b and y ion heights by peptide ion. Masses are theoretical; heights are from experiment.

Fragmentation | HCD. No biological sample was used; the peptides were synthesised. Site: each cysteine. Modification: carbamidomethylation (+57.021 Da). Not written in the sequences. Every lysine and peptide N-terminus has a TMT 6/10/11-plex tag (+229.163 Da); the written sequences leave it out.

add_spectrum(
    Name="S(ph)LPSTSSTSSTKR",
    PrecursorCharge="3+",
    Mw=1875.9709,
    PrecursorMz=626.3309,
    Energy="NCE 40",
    ms2=[(175.119, 81, "y1"), (266.692, 7, "y2 2+"), (360.732, 3, "y4 2+"), (397.169, 26, "b1"), (404.248, 7, "y5 2+"), (454.772, 6, "y6 2+"), (498.288, 7, "y7 2+"), (510.253, 7, "b2"), (541.804, 11, "y8 2+"), (592.328, 11, "y9 2+"), (635.844, 11, "y10 2+"), (684.370, 100, "y11 2+"), (720.457, 3, "y4"), (740.912, 17, "y12 2+"), (807.489, 7, "y5"), (908.536, 5, "y6"), (995.568, 7, "y7"), (1082.600, 10, "y8"), (1183.648, 6, "y9"), (1270.680, 9, "y10"), (1367.733, 11, "y11")]
)

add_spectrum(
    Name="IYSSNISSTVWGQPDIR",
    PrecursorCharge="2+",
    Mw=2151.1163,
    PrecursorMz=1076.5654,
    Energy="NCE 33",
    ms2=[(175.119, 22, "y1"), (288.203, 100, "y2"), (343.254, 51, "b1"), (500.283, 19, "y4"), (506.318, 23, "b2"), (593.350, 13, "b3"), (680.382, 7, "b4"), (685.363, 16, "y6"), (794.425, 24, "b5"), (871.442, 14, "y7"), (907.509, 18, "b6"), (970.510, 5, "y8"), (994.541, 8, "b7"), (1071.558, 4, "y9"), (1081.573, 6, "b8"), (1158.590, 7, "y10"), (1182.620, 5, "b9"), (1245.622, 15, "y11"), (1281.689, 10, "b10"), (1358.706, 5, "y12"), (1467.768, 3, "b11"), (1472.749, 3, "y13"), (1524.790, 2, "b12"), (1559.781, 3, "y14"), (1646.813, 4, "y15"), (1652.848, 5, "b13"), (1809.877, 6, "y16"), (1864.928, 4, "b15")]
)

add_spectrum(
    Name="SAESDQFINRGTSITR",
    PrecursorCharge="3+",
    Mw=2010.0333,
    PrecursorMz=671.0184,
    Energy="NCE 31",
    ms2=[(175.119, 25, "y1"), (646.857, 100, "y11 2+"), (719.341, 50, "b5"), (847.399, 12, "b6"), (918.968, 25, "b15 2+")]
)

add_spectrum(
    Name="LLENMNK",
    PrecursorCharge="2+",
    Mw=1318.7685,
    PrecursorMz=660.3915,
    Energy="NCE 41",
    ms2=[(343.254, 100, "b1"), (376.276, 91, "y1"), (456.338, 36, "b2"), (490.319, 45, "y2"), (585.381, 39, "b3"), (621.359, 12, "y3"), (699.424, 31, "b4"), (735.402, 20, "y4"), (830.464, 11, "b5"), (864.445, 13, "y5"), (944.507, 9, "b6"), (977.529, 13, "y6")]
)